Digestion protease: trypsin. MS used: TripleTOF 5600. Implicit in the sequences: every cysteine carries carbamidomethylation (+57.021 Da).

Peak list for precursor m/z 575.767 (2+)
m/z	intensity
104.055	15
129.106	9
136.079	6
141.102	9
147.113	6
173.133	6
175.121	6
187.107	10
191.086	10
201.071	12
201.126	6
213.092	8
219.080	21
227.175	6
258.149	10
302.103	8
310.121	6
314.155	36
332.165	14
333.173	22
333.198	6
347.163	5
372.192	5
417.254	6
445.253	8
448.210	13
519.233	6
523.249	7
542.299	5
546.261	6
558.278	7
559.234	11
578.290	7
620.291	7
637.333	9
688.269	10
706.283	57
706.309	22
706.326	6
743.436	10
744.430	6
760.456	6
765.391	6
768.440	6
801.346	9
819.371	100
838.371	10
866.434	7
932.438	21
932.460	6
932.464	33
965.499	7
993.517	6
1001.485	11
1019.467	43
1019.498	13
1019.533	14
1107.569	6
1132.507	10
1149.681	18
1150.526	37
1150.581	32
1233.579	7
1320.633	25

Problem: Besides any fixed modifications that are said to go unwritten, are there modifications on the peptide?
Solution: The answer is no.

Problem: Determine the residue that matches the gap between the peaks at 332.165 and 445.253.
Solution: Measured gap 113.088 versus residue mass 113.084: a match to leucine or isoleucine (L/I).

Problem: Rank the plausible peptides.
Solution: MSIIEEDGEK
Assignment confidence: confident

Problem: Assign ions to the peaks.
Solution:
* 104.06 = M immonium
* 147.11 = y1
* 191.09 = a2
* 201.07 = b2-H2O
* 201.13 = internal SI
* 219.08 = b2
* 227.18 = internal II
* 258.15 = y2-H2O
* 314.16 = b3-H2O
* 332.17 = b3
* 333.17 = y3
* 417.25 = a4
* 445.25 = b4
* 448.21 = y4
* 559.23 = y5-H2O
* 688.27 = y6-H2O
* 706.28 = y6
* 819.37 = y7
* 932.46 = y8
* 1001.49 = y9-H2O
* 1019.50 = y9
* 1150.53 = precursor

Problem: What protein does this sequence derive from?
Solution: Alpha-1,4 glucan phosphorylase (TcWFU_002412, A0ABR4QCQ8, Taenia crassiceps), residues 425 to 434; the same sequence is also encoded elsewhere (other genes: 2).

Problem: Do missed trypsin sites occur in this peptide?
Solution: Zero.

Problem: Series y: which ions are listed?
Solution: y1, y3, y4, y6, y7, y8 and y9.

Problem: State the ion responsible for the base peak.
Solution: The peak at m/z 819.371 belongs to y7, i.e. the last 7 residues (IEEDGEK), charge 1+.